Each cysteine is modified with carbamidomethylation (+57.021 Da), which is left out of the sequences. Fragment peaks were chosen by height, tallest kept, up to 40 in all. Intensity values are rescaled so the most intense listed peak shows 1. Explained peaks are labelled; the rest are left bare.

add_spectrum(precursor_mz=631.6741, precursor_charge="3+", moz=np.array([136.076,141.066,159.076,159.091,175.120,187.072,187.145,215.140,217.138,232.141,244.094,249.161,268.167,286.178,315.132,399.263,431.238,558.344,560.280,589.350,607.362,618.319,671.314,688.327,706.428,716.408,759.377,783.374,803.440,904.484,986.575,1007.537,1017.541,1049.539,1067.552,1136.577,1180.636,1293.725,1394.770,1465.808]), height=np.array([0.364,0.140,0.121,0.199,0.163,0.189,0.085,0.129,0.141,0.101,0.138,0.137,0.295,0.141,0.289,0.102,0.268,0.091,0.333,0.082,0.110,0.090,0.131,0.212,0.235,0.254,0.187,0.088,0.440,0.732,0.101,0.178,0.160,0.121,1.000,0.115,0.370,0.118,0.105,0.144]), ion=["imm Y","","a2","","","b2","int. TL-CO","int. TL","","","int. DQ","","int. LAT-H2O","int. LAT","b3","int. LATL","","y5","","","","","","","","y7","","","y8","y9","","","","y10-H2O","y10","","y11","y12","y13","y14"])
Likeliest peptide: ADQLATLIYTSGTTGRPK, probability 99%
Mass error: +0.1 ppm
Matched intensity: 62%
Precursor neutral mass: 1892.000 Da

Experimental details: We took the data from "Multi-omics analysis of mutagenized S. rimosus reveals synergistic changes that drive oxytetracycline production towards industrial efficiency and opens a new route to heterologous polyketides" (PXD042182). Sample organism: Streptomyces rimosus subsp. rimosus. The sample: material: cells. The enzyme used for digestion was trypsin. Instrument of acquisition: Q Exactive HF. Multiply charged fragments may be listed at their singly charged m/z, since the data were charge-deconvoluted.